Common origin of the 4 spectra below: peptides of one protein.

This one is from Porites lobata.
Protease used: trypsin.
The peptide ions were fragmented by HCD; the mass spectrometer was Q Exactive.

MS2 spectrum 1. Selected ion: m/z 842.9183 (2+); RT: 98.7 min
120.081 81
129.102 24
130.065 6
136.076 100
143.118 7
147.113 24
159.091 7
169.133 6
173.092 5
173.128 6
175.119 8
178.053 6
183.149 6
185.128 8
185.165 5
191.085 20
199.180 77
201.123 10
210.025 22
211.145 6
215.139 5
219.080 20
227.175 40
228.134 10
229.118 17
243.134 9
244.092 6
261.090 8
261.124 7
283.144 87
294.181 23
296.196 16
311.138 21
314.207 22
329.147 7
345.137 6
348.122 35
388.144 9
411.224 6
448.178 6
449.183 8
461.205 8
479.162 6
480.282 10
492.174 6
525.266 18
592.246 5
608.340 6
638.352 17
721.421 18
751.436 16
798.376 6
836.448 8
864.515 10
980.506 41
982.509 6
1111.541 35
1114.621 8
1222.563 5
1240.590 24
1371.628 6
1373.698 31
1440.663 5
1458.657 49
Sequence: IISMEMGSDIQSVFK (very high, 99%)
Annotation:
120.08 → F immonium
129.10 → y1-H2O+
147.11 → y1+
173.13 → internal IS-CO
191.09 → internal SM-CO
199.18 → a2+
201.12 → internal IS
219.08 → internal SM
227.18 → b2+
229.12 → internal DI
261.09 → internal ME
294.18 → y2+
296.20 → b3-H2O+
314.21 → b3+
348.12 → internal SME
461.21 → internal ISME
479.16 → internal SMEM
480.28 → y4+
608.34 → y5+
721.42 → y6+
836.45 → y7+
980.51 → y9+
1111.54 → y10+
1240.59 → y11+
1371.63 → y12+
1458.66 → y13+

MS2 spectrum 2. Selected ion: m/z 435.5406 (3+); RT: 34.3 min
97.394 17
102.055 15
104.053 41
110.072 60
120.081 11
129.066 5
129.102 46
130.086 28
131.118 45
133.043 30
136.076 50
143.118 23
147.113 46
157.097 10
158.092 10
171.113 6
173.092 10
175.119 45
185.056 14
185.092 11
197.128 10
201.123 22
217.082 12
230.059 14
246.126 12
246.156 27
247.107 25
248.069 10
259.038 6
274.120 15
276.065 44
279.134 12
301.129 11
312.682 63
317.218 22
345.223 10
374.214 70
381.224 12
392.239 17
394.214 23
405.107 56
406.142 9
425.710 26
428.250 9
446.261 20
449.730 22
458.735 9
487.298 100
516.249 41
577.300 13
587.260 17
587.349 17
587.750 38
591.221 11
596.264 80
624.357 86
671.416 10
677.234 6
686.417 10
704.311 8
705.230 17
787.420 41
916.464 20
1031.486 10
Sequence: IC[Carbamidomethyl]DEYHIQAR (very high, 99%)
Annotation:
102.06 → E immonium
110.07 → H immonium
133.04 → C(cam) immonium
136.08 → Y immonium
158.09 → y1-NH3+
175.12 → y1+
246.13 → a2+
246.16 → y2+
248.07 → internal C[Carbamidomethyl]D-CO
274.12 → b2+
276.07 → internal C[Carbamidomethyl]D
301.13 → internal YH
312.68 → y5++
374.21 → y3+
394.21 → y6++
405.11 → internal C[Carbamidomethyl]DE
449.73 → y7-H2O++
458.74 → y7++
487.30 → y4+
516.25 → y8++
587.26 → y9-H2O++
587.75 → y9-NH3++
596.26 → y9++
624.36 → y5+
787.42 → y6+
916.46 → y7+
1031.49 → y8+

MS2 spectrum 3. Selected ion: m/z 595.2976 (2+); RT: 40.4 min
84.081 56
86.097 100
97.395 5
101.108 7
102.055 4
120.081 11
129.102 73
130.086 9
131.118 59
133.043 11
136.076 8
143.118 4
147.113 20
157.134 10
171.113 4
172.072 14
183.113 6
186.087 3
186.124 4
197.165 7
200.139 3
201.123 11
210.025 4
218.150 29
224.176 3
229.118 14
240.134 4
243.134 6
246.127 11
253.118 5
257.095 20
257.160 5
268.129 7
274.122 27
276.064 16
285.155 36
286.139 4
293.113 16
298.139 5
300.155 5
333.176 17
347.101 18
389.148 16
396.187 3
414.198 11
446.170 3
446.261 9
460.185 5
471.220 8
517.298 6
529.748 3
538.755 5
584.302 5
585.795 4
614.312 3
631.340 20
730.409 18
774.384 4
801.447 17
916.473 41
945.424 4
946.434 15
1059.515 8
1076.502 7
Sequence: LC[Carbamidomethyl]DAVNAIDAK (very high, 99%)
Annotation:
84.08 → K-NH3 immonium
86.10 → L/I immonium
101.11 → K immonium
129.10 → y1-H2O+
130.09 → y1-NH3+
133.04 → C(cam) immonium
143.12 → internal AV-CO
147.11 → y1+
171.11 → internal AV
186.09 → internal NA
200.14 → y2-H2O+
201.12 → y2-NH3+
218.15 → y2+
229.12 → internal ID
246.13 → a2+
274.12 → b2+
276.06 → internal C[Carbamidomethyl]D
285.16 → internal AVN
286.14 → internal DAV
300.16 → internal AID
333.18 → y3+
347.10 → internal C[Carbamidomethyl]DA
389.15 → b3+
414.20 → internal NAID
446.17 → internal C[Carbamidomethyl]DAV
446.26 → y4+
460.19 → b4+
517.30 → y5+
529.75 → y10-H2O++
538.76 → y10++
614.31 → y6-NH3+
631.34 → y6+
730.41 → y7+
801.45 → y8+
916.47 → y9+
1076.50 → y10+

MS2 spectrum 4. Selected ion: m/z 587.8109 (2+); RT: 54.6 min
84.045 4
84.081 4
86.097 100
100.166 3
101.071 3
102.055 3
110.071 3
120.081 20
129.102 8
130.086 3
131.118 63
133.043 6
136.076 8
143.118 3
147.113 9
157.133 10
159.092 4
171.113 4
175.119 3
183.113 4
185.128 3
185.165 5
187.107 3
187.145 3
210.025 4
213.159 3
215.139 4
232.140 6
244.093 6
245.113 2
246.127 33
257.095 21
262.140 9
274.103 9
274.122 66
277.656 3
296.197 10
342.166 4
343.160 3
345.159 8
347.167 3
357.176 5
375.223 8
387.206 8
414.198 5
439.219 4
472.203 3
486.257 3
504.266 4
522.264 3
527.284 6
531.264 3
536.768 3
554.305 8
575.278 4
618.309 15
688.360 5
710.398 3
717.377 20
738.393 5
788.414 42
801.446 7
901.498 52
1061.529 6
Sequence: LC[Carbamidomethyl]LAVNELDK (very high, 99%)
Annotation:
84.05 → E-H2O immonium
84.08 → K-NH3 immonium
86.10 → L/I immonium
102.06 → E immonium
129.10 → y1-H2O+
130.09 → y1-NH3+
133.04 → C(cam) immonium
143.12 → internal AV-CO
147.11 → y1+
157.13 → internal LA-CO
171.11 → internal AV
185.13 → internal LA
244.09 → internal NE
245.11 → y2-NH3+
246.13 → a2+
262.14 → y2+
274.12 → b2+
343.16 → internal VNE
345.16 → internal C[Carbamidomethyl]LA
357.18 → internal NEL
375.22 → y3+
387.21 → b3+
414.20 → internal AVNE
472.20 → internal NELD
486.26 → y4-H2O+
504.27 → y4+
522.26 → y9-H2O++
531.26 → y9++
618.31 → y5+
717.38 → y6+
788.41 → y7+
901.50 → y8+
1061.53 → y9+

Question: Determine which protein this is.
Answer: Arginine kinase (PLOB_00011078, A0ABN8QZ33).

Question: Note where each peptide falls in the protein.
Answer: IISMEMGSDIQSVFK (272-286), LCDAVNAIDAK (288-298), LCLAVNELDK (640-649), ICDEYHIQAR (693-702).

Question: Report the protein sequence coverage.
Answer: Sequence coverage is 6% (46 of 757 residues).